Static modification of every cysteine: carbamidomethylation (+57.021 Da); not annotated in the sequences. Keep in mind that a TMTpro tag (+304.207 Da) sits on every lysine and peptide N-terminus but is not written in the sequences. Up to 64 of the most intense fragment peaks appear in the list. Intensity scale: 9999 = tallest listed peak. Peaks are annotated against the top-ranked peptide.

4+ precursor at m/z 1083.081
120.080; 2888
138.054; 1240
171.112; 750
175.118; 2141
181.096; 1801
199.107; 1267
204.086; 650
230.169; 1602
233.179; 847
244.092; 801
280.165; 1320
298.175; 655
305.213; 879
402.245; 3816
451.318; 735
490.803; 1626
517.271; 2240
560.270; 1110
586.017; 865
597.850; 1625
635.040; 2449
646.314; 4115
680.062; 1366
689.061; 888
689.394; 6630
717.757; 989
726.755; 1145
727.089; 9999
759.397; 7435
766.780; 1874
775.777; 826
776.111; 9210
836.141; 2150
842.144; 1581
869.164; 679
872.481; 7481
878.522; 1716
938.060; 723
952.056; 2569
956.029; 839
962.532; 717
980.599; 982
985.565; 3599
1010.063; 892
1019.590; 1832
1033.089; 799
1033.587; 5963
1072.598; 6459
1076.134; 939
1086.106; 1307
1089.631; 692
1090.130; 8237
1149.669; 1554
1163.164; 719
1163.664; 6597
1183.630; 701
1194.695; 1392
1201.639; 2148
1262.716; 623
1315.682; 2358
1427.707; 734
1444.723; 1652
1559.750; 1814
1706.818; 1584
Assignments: 175.12 (y1 +R) | 402.25 (y3 +NI) | 517.27 (y4 +D) | 646.31 (y5 +E) | 759.40 (y6 +L) | 872.48 (y7 +L) | 985.57 (y8 +L) | 1072.60 (y9 +S) | 1201.64 (y10 +E) | 1315.68 (y11 +N) | 1444.72 (y12 +E) | 1559.75 (y13 +D) | 1706.82 (y14 +F) | 980.60 (b3 +QKD) | 490.80 (b3++) | 1194.70 (b5 +VD) | 597.85 (b5++) | 878.52 (b7++ +KE) | 586.02 (b7+++) | 952.06 (b8++ +F) | 635.04 (b8+++) | 1033.59 (b9++ +Y) | 689.39 (b9+++) | 1090.13 (b10++ +L) | 727.09 (b10+++) | 1163.66 (b11++ +F) | 776.11 (b11+++) | 1262.72 (b13++ +PT) | 842.14 (b13+++) | 962.53 (b16+++ +VFD) | 1183.63 (y10-H2O) | 1427.71 (y12-NH3) | 171.11 (int(PT-CO)) | 181.10 (int(PT-H2O)) | 199.11 (int(PT)) | 244.09 (int(EN)) | 280.17 (int(PTV-H2O)) | 298.18 (int(PTV)) | 560.27 (int(PTVFD)) | 120.08 (imm F) | 305.21 (intact tag)
Best hit: QKDVDKEFYLFPTVFDENESLLLEDNIR
Confidence: very high
Modifications: only the fixed ones; Elemental formula: C179[13C]21H309N39[15N]6O60; Calculated mass: 4328.3038 Da; Share of listed intensity explained: 83%; Bonds covered: 21 of 27; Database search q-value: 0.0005; Protein: Ceruloplasmin (CP, P00450); Position in protein: 571-598; Precursor neutral mass: 4328.295 Da

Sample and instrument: The sample derives from Homo sapiens. Digestion protease: trypsin. Tandem mass spectra were obtained on Orbitrap Exploris 480 by means of HCD fragmentation.